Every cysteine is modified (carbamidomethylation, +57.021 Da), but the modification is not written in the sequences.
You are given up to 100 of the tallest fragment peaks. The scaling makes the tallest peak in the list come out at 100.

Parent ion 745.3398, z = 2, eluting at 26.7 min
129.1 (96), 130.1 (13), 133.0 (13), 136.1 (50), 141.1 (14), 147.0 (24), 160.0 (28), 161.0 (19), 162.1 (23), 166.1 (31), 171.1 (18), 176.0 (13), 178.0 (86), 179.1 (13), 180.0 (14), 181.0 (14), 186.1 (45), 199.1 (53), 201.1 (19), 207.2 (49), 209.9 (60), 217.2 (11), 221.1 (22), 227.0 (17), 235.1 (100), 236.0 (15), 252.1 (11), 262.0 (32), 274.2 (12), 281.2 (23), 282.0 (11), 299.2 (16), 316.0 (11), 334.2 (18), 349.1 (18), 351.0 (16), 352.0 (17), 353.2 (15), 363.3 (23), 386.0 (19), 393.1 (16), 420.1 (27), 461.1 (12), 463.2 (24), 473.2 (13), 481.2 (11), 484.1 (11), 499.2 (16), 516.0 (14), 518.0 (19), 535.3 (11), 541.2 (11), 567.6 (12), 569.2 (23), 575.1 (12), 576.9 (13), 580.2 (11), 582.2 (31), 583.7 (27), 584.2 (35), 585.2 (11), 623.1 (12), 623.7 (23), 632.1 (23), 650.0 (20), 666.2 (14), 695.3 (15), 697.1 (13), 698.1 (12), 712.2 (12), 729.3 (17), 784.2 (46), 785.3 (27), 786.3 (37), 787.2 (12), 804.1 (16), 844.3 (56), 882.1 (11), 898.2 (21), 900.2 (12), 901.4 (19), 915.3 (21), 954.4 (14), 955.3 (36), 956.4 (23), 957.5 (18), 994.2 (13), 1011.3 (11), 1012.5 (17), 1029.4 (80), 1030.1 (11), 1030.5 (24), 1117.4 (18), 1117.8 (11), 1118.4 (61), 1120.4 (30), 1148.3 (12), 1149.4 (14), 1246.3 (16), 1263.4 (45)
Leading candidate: LIPHNGYCDGKSE (99%)
Theoretical neutral mass: 1488.6667 Da | Bond coverage: 9 of 12 | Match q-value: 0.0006 | Termini: one end was not made by the enzyme | Residues whose order the peaks leave open: G6-Y7, S12-E13
Explained peaks: 235.1 = y2; 1029.4 = y9; 199.1 = a2; 136.1 = immonium Y; 1263.4 = y11; 955.3 = b8; 584.2 = y10^2; 420.1 = y4; 363.3 = y3; 632.1 = b6 or y11^2; 956.4 = b8 13C; 915.3 = y8; 227.0 = b2; 695.3 = y6; 461.1 = b4; 1011.3 = y9-H2O; 535.3 = y5

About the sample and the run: Digestion: trypsin. Peptide fragmentation: HCD. Fragments were measured at unit resolution, so match them within 0.5 m/z.